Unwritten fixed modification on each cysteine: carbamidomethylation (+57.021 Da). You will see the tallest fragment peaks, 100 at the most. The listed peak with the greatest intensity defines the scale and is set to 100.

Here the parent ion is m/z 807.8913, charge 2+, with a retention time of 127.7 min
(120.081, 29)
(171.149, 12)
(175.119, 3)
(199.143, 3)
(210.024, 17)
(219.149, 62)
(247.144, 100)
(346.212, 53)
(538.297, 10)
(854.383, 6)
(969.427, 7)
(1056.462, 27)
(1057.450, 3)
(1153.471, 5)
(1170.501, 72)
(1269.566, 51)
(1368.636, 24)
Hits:
  FVVVNSDNSDSYLR, probability 0.99
Modifications: none; Elemental formula: C70H107N19O25; Error: -0.3 ppm; Bonds covered: 7 of 13; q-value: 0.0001; Measured neutral mass: 1613.768 Da
Interpreted peaks: y1 (175.119), y4 (538.297), y8 (969.427), y9 (1056.462), y10 (1170.501), y11 (1269.566), y12 (1368.636), b2 (247.144), b3 (346.212), y10-NH3 (1153.471), a2 (219.149), int. VV-CO (171.149), int. VV (199.143), imm. F (120.081)

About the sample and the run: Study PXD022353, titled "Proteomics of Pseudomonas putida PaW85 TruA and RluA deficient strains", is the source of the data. Source species: Pseudomonas putida KT2440. Sample conditions: strain: PaW85 (KT2440 isogenic); material: whole cells; genotype: truA deletion; medium: M9 glucose + casamino acids; time: mid-log phase. The protease here was trypsin. The experiment used LTQ Orbitrap XL as its mass spectrometer.